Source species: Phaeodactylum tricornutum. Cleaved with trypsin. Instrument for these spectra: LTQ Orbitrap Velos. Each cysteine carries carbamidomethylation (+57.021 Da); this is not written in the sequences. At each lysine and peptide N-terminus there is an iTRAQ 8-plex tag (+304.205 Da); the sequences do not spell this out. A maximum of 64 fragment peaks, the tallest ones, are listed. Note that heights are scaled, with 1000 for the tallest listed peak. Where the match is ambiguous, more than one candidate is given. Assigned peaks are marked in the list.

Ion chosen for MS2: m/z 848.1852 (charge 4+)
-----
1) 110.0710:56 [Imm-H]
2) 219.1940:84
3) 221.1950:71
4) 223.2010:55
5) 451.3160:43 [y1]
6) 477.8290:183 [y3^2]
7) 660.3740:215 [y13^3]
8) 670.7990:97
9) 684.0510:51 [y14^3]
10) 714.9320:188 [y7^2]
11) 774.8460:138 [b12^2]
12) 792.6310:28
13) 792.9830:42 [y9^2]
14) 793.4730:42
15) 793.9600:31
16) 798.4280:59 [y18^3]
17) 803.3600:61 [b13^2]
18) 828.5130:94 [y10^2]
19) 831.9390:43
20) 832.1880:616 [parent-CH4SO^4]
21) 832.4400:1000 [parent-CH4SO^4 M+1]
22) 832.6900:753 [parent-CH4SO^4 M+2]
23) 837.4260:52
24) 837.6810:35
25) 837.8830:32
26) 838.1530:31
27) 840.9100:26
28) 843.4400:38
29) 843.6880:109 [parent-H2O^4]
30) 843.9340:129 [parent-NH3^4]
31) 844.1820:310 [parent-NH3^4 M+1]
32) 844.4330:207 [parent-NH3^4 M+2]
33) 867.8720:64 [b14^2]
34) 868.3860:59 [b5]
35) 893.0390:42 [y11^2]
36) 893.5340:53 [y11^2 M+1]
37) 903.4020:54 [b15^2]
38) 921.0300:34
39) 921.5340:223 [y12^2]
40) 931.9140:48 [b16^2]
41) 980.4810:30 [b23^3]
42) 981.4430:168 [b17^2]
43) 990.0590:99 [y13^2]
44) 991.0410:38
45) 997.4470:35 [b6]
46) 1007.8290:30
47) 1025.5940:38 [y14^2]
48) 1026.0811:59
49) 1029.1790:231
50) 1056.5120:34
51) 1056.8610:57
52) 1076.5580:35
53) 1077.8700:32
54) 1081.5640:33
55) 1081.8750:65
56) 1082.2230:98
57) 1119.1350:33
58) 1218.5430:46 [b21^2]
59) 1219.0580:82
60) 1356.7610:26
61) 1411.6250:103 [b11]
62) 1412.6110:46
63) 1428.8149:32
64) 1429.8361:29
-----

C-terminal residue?
K, lysine.

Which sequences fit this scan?
GM[+15.9949]EETEGTNAAHGEAGVPYVDKAK
Estimated confidence: 0.99

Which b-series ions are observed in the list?
b5, b6, b11, b12, b13, b14, b15, b16, b17, b21 and b23.